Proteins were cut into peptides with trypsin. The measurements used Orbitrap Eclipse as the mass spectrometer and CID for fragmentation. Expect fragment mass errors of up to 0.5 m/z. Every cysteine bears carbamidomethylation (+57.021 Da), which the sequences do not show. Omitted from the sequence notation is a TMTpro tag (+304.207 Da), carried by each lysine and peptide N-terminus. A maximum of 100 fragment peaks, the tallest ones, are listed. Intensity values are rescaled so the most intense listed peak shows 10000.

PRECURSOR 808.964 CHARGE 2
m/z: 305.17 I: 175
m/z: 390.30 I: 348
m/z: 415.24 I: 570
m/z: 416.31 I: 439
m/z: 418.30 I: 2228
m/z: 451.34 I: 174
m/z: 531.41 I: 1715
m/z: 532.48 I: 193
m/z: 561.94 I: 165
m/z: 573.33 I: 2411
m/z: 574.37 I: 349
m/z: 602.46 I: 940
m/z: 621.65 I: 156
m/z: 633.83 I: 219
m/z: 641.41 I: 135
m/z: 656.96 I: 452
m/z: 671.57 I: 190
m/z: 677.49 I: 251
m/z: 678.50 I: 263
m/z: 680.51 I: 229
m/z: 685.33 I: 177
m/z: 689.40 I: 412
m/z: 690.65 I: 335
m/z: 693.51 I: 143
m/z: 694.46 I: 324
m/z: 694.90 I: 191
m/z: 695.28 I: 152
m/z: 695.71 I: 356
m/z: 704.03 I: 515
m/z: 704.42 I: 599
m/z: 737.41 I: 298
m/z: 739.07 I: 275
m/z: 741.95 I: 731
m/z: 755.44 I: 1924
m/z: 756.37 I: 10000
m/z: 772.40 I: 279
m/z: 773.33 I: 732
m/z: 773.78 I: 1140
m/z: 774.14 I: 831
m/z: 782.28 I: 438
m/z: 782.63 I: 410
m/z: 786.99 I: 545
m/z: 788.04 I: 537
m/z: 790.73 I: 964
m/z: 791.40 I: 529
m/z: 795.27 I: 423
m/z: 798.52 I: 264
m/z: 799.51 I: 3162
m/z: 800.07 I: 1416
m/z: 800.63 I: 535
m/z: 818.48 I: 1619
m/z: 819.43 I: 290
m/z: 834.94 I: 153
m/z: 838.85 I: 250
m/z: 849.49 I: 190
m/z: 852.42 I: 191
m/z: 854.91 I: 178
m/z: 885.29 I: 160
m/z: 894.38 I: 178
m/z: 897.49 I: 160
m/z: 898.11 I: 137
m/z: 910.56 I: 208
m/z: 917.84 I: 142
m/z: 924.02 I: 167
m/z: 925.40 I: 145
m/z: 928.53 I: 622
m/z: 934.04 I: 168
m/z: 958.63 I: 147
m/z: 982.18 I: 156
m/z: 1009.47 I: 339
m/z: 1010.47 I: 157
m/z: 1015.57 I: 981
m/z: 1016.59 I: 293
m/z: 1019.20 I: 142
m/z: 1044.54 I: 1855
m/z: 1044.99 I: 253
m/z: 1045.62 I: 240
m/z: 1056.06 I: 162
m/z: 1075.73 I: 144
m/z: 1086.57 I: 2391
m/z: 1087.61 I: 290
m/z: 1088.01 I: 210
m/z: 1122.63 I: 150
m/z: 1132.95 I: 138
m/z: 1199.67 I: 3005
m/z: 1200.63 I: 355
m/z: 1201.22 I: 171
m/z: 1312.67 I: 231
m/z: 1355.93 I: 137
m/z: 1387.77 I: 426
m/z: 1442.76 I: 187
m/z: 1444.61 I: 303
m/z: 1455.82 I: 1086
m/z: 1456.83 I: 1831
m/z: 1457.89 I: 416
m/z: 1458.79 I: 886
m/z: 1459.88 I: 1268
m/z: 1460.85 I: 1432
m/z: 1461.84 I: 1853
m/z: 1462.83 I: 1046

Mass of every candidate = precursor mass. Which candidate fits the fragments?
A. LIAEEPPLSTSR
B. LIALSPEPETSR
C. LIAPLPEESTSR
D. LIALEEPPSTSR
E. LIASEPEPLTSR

E (LIASEPEPLTSR). b and y ion matches: 8 for A, 9 for B, 8 for C, 10 for D and 14 for E.

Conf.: 99%
Marked peaks: 799.51 y7, 1199.67 y11, 573.33 y5, 1086.57 y10, 418.30 b1, 1044.54 b7, 531.41 b2, 818.48 b5, 800.07 p-H2O++, 1015.57 y9, 602.46 b3, 928.53 y8, 689.40 b4, 1200.63 y11 iso1, 390.30 a1, 1087.61 y10 iso1, 819.43 b5 iso1, 910.56 y8-H2O, 532.48 b2 iso1